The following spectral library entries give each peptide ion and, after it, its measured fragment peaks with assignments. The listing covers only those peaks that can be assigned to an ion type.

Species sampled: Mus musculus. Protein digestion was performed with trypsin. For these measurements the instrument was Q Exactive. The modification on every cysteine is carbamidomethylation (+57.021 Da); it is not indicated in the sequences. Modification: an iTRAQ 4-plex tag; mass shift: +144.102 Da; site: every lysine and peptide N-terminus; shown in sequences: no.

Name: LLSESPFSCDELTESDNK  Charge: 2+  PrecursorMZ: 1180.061
(120.081,1582)(imm. F)  (145.108,6114)(whole tag)  (185.091,426)(int. SP)  (217.081,444)(int. SE)
(217.134,1203)(int. PF-CO)  (230.198,2830)(a1+)  (245.128,605)(int. PF)  (258.193,5635)(b1+)
(276.064,462)(int. CD)  (291.214,4047)(y1+)  (314.149,649)(int. SPF-H2O)  (332.160,1108)(int. SPF)
(343.281,620)(a2+)  (363.096,660)(int. SCD)  (371.277,2870)(b2+)  (388.231,2445)(y2-NH3+)
(405.107,611)(int. CDE)  (405.257,10000)(y2+)  (430.313,941)(a3+)  (440.299,3404)(b3-H2O+)
(458.309,2553)(b3+)  (492.139,547)(int. SCDE)  (518.191,418)(int. CDEL)  (520.285,1654)(y3+)
(559.358,1259)(a4+)  (569.341,2158)(b4-H2O+)  (587.352,3415)(b4+)  (590.284,1346)(y4-NH3+)
(607.220,1418)(int. PFSCD)  (607.316,3976)(y4+)  (646.388,871)(a5+)  (656.374,2047)(b5-H2O+)
(674.384,2888)(b5+)  (718.347,678)(y5-H2O+)  (736.264,620)(int. PFSCDE)  (736.359,1811)(y5+)
(819.395,482)(y6-H2O+)  (820.385,540)(y6-NH3+)  (837.406,2946)(y6+)  (950.488,1323)(y7+)
(1079.535,1128)(y8+)  (1194.561,655)(y9+)
Chance of being right: 0.99

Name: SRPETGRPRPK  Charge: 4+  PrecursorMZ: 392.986
(112.087,1205)(imm. R-NH3)  (145.109,1705)(whole tag)  (194.625,2056)(b2++)  (194.638,1218)(y2++)
(199.108,1219)(int. PE-CO)  (227.102,953)(int. PE)  (232.141,956)(b1+)  (254.161,851)(int. RP)
(291.215,5591)(y1+)  (307.672,1123)(b4++)  (312.701,767)(y4-NH3++)  (319.201,1660)(y7+++)
(321.214,3005)(y4++)  (371.215,6060)(b2-NH3+)  (386.706,770)(b6++)  (388.267,10000)(y2+)
(388.729,7266)(p-NH3++++)  (388.980,5264)(p-NH3++++ isotope)  (419.263,2607)(y6-NH3++)  (456.241,2103)(b7-NH3++)
(469.786,3074)(y7-NH3++)  (534.309,1112)(y8-NH3++)  (582.834,1715)(y9-NH3++)  (591.348,1240)(y9++)
(597.311,1198)(b4-NH3+)  (624.394,995)(y4-NH3+)  (641.421,1245)(y4+)
Chance of being right: 0.99

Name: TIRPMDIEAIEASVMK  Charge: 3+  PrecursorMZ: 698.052
(102.055,717)(imm. E)  (145.109,645)(whole tag)  (157.134,842)(int. AI-CO)  (173.092,286)(int. EA-CO)
(183.076,344)(int. EA-H2O)  (185.128,329)(int. AI)  (201.087,417)(int. EA)  (215.139,452)(int. IE-CO)
(243.134,829)(int. IE)  (246.157,295)(b1+)  (270.108,649)(int. EAS-H2O)  (288.119,354)(int. EAS)
(291.215,5547)(y1+)  (314.171,589)(int. IEA)  (344.128,341)(int. PMD)  (422.255,8774)(y2+)
(429.735,8008)(b6++)  (486.277,1982)(b7++)  (498.316,605)(b3-NH3+)  (515.342,558)(b3+)
(521.324,2290)(y3+)  (541.794,311)(b8-H2O++)  (550.798,10000)(b8++)  (577.313,381)(b9-H2O++)
(586.317,8740)(b9++)  (590.345,319)(y4-H2O+)  (608.356,4348)(y4+)  (642.858,567)(b10++)
(661.384,286)(y5-H2O+)  (679.393,4148)(y5+)  (707.381,1182)(b11++)  (790.426,1398)(y6-H2O+)
(808.436,3196)(y6+)  (841.438,817)(b6-NH3+)  (858.463,4189)(b6+)  (921.520,854)(y7+)
(971.548,1219)(b7+)  (992.557,410)(y8+)  (1072.594,1172)(a8+)  (1100.589,4714)(b8+)
(1143.632,2083)(a9+)  (1171.626,5391)(b9+)  (1256.715,877)(a10+)  (1284.709,644)(b10+)
(1385.756,284)(a11+)  (1413.757,315)(b11+)
Chance of being right: 0.99

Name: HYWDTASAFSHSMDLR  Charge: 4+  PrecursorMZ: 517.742
(110.071,3181)(imm. H)  (120.081,3079)(imm. F)  (131.082,789)(int. AS-CO)  (136.076,8774)(imm. Y)
(145.109,2195)(whole tag)  (158.092,720)(y1-NH3+)  (159.077,611)(int. AS)  (159.092,6572)(imm. W)
(175.119,3457)(y1+)  (225.098,1212)(int. SH)  (271.176,641)(y2-NH3+)  (282.168,1824)(b1+)
(288.203,10000)(y2+)  (316.160,1057)(b3++)  (373.673,1708)(b4++)  (379.685,914)(y6++)
(415.191,958)(b5-H2O++)  (423.200,671)(y7++)  (424.197,563)(b5++)  (445.232,1646)(b2+)
(471.166,735)(int. HSMD)  (534.269,651)(y4+)  (621.303,3560)(y5+)  (741.331,1600)(y6-NH3+)
(746.339,1560)(b4+)  (758.362,1854)(y6+)  (829.372,715)(b5-H2O+)  (845.395,2129)(y7+)
(992.461,1096)(y8+)
Chance of being right: 0.99

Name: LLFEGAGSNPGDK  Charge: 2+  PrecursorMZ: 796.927
(120.081,1035)(imm. F)  (145.108,4792)(whole tag)  (230.198,1755)(a1+)  (258.193,2993)(b1+)
(270.108,348)(int. PGD)  (291.215,10000)(y1+)  (371.278,1801)(b2+)  (406.242,902)(y2+)
(463.262,591)(y3+)  (490.351,1120)(a3+)  (518.346,1157)(b3+)  (542.307,624)(y4-H2O+)
(560.316,8389)(y4+)  (647.390,1214)(b4+)  (657.337,338)(y5-NH3+)  (674.358,752)(y5+)
(704.410,1219)(b5+)  (761.392,328)(y6+)  (775.445,510)(b6+)  (818.412,992)(y7+)
(832.468,355)(b7+)  (946.470,1160)(y9+)  (1075.514,427)(y10+)  (1222.586,420)(y11+)
Chance of being right: 0.99

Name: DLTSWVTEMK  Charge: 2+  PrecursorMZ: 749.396
(145.108,2399)(whole tag)  (159.091,1780)(imm. W)  (260.136,8751)(b1+)  (274.118,864)(int. SW)
(291.215,10000)(y1+)  (345.226,1296)(a2+)  (373.220,2936)(b2+)  (422.255,8415)(y2+)
(446.272,926)(a3+)  (456.256,2533)(b3-H2O+)  (474.268,1296)(b3+)  (533.289,1439)(y3-H2O+)
(543.291,3697)(b4-H2O+)  (551.299,2755)(y3+)  (561.302,2772)(b4+)  (652.347,5912)(y4+)
(719.385,1175)(a5+)  (729.368,1813)(b5-H2O+)  (747.379,1127)(b5+)  (751.415,4116)(y5+)
(846.455,727)(b6+)  (937.492,2067)(y6+)  (1024.523,2390)(y7+)  (1125.578,1474)(y8+)
Chance of being right: 0.99